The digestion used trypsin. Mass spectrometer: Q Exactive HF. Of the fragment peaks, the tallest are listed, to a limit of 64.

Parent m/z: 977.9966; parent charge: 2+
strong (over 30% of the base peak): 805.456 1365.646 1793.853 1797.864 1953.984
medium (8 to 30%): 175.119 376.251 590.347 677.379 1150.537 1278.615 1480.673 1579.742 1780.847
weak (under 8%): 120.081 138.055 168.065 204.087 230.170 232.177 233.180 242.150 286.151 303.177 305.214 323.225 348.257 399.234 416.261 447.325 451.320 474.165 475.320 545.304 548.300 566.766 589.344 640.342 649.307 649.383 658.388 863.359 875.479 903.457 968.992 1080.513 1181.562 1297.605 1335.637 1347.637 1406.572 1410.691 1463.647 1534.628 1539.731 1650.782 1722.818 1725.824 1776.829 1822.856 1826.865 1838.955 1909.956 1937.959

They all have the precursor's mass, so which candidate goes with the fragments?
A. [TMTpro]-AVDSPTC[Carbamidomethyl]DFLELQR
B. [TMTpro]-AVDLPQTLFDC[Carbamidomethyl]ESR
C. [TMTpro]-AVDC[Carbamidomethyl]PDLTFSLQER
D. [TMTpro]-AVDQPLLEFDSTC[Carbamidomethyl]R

Answer: A
b and y ions that find a matching peak: 21 for A, 8 for B, 10 for C and 8 for D.

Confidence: near certain, 99%
Ion assignments: y1 (175.119), y2 (303.177), y3 (416.261), y4 (545.304), y5 (658.388), y6 (805.456), y8 (1080.513), y9 (1181.562), y10 (1278.615), y11 (1365.646), y12 (1480.673), y13 (1579.742), b1 (376.251), b2 (475.320), b3 (590.347), b4 (677.379), b6 (875.479), b8 (1150.537), b9 (1297.605), b10 (1410.691), b11 (1539.731), y2-NH3 (286.151), y3-NH3 (399.234), y7-NH3 (903.457), y11-H2O (1347.637), y12-NH3 (1463.647), a1 (348.257), a2 (447.325), a4 (649.383), p-H2O++ (968.992), int LQ (242.150), int PTC[Carbamidomethyl]D (474.165), imm. F (120.081), tag ion (305.214)